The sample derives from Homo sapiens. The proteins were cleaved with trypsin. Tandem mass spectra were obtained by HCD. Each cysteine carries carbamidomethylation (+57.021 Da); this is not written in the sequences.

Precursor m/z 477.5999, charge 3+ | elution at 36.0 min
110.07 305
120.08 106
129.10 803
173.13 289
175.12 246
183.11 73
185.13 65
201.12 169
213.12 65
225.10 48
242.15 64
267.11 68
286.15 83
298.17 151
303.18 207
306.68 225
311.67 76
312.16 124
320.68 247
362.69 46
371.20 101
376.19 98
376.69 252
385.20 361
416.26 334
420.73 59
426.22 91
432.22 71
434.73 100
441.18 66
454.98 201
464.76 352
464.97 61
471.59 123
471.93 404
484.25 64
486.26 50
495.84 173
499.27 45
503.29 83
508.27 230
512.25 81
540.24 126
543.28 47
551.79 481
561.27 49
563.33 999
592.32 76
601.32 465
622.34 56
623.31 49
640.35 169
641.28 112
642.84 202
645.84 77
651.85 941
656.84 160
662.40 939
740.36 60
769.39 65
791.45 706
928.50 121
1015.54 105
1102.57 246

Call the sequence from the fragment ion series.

Precursor m/z 477.5999 at 3+ works out to 1429.778 Da neutral mass.

y series, C-terminal end first, starting from the mass of water plus a proton (19.018):
y1 175.12: +156.10 = R
y2 303.18: +128.06 = Q
y3 416.26: +113.08 = L/I
y4 563.33: +147.07 = F
y5 662.40: +99.07 = V
y6 791.45: +129.05 = E
y7 928.50: +137.05 = H
y9 1102.57: +174.07 = perhaps S + S
MH+ minus the last y ion: 328.22 = a stretch that the mass alone does not identify

b series, N-terminal end first, starting from the mass of a proton (1.007):
b(n) 503.29: +502.28 = a stretch that the mass alone does not identify
b(n) 640.35: +137.06 = H
b(n) 769.39: +129.04 = E
b(n) 1015.54: +246.15 = a gap that could be F + V
Subtracting water and the last b ion from MH+: 397.23 = a stretch that the mass alone does not identify

What the steps support is [328.22 Da][174.07 Da]HEVFLQR; they leave the rest open. L stands for leucine or isoleucine, which have the same mass.

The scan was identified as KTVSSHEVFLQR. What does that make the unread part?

KTV weighs 328.211, for the gap of 328.22.
SS weighs 174.064, for the gap of 174.07.
Total: 1429.768 Da calculated, 1429.778 Da from the precursor.

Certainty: confident, 99%
Peak identities:
y1	175.12
y2	303.18
y3	416.26
y4	563.33
y5	662.40
y6	791.45
y7	928.50
y7++	464.76
y9	1102.57
y9++	551.79
y10++	601.32
y11++	651.85
b5	503.29
b6	640.35
b6++	320.68
b7	769.39
b7++	385.20
b8++	434.73
b9	1015.54
b9++	508.27
y2-NH3	286.15
y9-NH3++	543.28
y10-H2O++	592.32
y11-H2O++	642.84
b2-NH3	213.12
b5-NH3	486.26
b6-H2O	622.34
b6-NH3	623.31
b6-H2O++	311.67
b6-NH3++	312.16
b7-H2O++	376.19
b7-NH3++	376.69
b8-NH3++	426.22
precursor-H2O+++	471.59
precursor-NH3+++	471.93
TV-CO internal	173.13
TV-H2O internal	183.11
TV internal	201.12
SH internal	225.10
LQ internal	242.15
HE internal	267.11
SSHE internal	441.18
imm H	110.07
imm F	120.08